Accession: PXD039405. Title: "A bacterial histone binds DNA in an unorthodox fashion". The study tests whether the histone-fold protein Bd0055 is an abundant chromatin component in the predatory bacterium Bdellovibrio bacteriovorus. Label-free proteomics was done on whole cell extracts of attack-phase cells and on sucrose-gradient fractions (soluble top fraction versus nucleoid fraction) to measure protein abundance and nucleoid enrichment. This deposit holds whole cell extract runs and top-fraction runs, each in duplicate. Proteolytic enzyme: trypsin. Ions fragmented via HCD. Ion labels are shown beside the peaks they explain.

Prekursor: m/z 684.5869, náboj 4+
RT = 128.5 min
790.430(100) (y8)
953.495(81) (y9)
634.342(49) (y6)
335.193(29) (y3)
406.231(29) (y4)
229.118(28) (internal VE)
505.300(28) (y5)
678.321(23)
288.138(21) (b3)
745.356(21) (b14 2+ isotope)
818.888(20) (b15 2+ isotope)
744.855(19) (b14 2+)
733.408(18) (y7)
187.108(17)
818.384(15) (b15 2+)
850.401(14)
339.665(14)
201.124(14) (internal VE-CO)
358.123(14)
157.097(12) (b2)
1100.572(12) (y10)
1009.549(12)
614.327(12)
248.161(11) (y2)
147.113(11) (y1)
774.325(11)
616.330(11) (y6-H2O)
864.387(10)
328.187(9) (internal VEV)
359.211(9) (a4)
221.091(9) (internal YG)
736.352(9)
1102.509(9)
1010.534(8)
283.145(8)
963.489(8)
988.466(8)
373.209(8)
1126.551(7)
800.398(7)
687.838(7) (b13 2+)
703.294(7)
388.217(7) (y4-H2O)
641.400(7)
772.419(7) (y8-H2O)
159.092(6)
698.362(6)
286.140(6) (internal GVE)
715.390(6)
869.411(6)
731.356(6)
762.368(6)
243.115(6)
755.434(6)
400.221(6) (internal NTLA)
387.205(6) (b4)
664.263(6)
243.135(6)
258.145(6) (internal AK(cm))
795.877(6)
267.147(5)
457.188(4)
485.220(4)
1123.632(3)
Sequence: VGMVNTLAK(cm)SEEGNFFYGVEVASTK
Est. probability: 65%
Precursor neutral mass: 2734.318 Da